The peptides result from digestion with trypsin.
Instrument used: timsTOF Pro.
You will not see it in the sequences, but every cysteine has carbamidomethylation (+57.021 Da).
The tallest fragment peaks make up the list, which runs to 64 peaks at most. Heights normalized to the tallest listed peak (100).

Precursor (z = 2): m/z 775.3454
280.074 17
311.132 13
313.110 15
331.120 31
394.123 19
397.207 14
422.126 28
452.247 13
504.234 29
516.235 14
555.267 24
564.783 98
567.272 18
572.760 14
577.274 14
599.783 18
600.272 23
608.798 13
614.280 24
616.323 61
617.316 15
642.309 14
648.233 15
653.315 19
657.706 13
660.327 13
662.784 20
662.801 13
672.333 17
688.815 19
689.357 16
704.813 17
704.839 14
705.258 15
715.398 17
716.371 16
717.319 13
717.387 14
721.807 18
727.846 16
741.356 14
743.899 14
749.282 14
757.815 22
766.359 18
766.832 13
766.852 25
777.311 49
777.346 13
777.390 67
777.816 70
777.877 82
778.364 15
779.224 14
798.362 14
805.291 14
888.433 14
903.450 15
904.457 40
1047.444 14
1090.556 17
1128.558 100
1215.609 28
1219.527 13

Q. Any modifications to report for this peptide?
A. No, none.

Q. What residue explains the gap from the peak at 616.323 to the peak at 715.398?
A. The interval measures 99.075 and matches valine (V), residue mass 99.068.

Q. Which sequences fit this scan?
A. SSCSPQGMVLDGSPK - very high, 99%

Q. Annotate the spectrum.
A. 422.126 -> b4, 564.783 -> y11++, 599.783 -> y12-NH3++, 616.323 -> y6, 715.398 -> y7, 766.832 -> prec-NH3++, 903.450 -> y9, 1047.444 -> b10, 1128.558 -> y11, 1215.609 -> y12

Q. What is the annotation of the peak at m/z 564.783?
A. The ion observed at m/z 564.783 is y11++. It represents the last 11 residues (PQGMVLDGSPK), charge 2+.

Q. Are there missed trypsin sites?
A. The peptide contains none.